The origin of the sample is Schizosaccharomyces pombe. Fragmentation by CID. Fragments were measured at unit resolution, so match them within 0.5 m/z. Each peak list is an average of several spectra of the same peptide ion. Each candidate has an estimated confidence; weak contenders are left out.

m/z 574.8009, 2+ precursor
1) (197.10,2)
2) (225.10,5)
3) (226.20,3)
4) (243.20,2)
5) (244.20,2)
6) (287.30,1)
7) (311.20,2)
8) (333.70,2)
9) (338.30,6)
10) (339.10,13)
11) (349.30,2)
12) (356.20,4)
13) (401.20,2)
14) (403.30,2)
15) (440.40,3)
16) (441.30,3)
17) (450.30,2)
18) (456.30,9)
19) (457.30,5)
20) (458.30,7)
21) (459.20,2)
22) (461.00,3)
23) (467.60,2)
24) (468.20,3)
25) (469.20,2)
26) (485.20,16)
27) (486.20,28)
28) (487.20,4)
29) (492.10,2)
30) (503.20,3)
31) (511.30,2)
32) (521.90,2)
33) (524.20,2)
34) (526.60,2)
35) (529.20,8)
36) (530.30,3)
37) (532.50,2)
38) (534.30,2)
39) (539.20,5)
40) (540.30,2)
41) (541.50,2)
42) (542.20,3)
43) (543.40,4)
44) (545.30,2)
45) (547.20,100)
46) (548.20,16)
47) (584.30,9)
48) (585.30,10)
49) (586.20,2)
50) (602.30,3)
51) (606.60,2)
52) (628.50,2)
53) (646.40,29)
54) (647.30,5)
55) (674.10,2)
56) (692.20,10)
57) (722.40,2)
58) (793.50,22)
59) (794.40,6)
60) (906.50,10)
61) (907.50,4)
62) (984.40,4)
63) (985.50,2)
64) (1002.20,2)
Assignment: QNLFVPTSDK 0.99
Mods: none | Chemical formula: C51H81N13O17 | Calculated mass: 1147.5873 Da | Explained intensity: 74% | Cleavages seen: 6 of 9
Identified fragments:
  225.10 b2-H2O
  243.20 b2
  244.20 y2-H2O
  338.30 b3-H2O
  339.10 b3-NH3
  349.30 y3
  356.20 b3
  450.30 y4
  485.20 b4-H2O
  486.20 b4-NH3
  487.20 b4-NH3+i
  503.20 b4
  529.20 y5-H2O
  547.20 y5
  548.20 y5+i
  584.30 b5-H2O
  585.30 b5-NH3
  586.20 b5-NH3+i
  602.30 b5
  646.40 y6
  647.30 y6+i
  793.50 y7
  794.40 y7+i
  906.50 y8
  907.50 y8+i
  984.40 b9-H2O